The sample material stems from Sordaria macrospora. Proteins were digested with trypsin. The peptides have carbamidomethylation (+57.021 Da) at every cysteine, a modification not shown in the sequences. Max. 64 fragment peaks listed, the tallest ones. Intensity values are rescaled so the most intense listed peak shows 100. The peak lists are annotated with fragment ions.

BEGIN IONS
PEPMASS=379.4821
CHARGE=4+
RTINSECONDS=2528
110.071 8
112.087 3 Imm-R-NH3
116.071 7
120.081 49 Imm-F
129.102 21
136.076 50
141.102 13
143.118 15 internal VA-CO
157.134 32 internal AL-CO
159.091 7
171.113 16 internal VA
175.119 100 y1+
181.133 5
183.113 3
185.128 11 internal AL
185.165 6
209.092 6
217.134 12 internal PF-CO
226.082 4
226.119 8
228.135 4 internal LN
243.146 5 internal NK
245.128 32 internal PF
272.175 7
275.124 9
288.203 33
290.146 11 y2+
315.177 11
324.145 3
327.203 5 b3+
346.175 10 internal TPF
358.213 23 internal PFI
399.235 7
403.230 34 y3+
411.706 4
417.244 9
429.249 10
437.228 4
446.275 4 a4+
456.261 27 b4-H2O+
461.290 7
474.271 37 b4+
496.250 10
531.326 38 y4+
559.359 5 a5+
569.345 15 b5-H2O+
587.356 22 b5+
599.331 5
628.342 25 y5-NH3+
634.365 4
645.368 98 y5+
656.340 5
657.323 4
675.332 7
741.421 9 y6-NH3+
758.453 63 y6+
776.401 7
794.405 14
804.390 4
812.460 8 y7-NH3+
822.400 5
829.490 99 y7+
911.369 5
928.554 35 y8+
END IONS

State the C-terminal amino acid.
R (arginine).

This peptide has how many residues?
13 residues in total.

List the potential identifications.
KTPFIVALNKIDR [secure]

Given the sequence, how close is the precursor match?
Referenced to the computed m/z of 379.4818, the error is +0.8 ppm.

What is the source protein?
Eukaryotic translation initiation factor 5B (SMACR_01718, A0A8S9A5E6), residues 623 to 635.